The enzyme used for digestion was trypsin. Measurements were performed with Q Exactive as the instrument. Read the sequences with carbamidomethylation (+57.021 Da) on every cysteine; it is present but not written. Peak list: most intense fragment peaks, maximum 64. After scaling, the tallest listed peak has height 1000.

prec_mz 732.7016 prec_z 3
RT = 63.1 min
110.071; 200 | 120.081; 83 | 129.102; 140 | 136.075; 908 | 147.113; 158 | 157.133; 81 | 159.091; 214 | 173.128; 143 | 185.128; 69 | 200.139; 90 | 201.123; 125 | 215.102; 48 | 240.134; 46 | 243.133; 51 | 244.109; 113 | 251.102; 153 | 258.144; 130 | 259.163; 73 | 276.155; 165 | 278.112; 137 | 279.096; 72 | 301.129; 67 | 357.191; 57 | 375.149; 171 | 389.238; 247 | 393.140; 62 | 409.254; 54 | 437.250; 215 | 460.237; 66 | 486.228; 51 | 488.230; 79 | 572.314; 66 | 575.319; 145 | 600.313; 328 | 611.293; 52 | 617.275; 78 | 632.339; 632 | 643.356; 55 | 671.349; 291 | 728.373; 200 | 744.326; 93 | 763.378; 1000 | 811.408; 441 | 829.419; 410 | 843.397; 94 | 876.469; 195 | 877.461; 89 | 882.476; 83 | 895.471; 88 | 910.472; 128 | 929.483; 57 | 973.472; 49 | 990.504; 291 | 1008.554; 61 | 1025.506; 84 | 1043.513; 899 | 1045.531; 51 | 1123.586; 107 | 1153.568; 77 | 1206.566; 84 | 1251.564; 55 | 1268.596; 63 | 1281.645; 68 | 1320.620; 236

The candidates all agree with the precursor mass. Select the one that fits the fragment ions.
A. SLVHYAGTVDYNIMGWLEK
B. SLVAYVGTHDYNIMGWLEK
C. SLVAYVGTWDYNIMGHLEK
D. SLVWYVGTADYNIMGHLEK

The peptide is SLVHYAGTVDYNIMGWLEK (A).

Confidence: 0.99
Annotated peaks: {"763.378": "y6", "136.075": "imm(Y)", "1043.513": "b10", "632.339": "y5", "811.408": "b8-H2O", "829.419": "b8", "600.313": "b5", "671.349": "b6", "990.504": "y8", "389.238": "y3", "1320.620": "b12", "437.250": "b4", "159.091": "imm(W)", "728.373": "b7", "110.071": "imm(H)", "876.469": "y7", "375.149": "int(MGW)", "276.155": "y2", "147.113": "y1", "251.102": "int(DY-CO)", "575.319": "y4", "173.128": "a2", "129.102": "y1-H2O", "278.112": "int(YN)", "258.144": "y2-H2O", "910.472": "b9-H2O", "201.123": "b2", "244.109": "int(GW)", "1206.566": "b11", "488.230": "int(IMGW)", "1153.568": "y9", "279.096": "int(DY)", "301.129": "int(HY)", "572.314": "a5", "1268.596": "y10", "393.140": "int(DYN)", "357.191": "int(GWL)", "1251.564": "y10-NH3", "643.356": "a6", "409.254": "a4", "243.133": "int(LE)", "973.472": "y8-NH3", "215.102": "int(VD)"}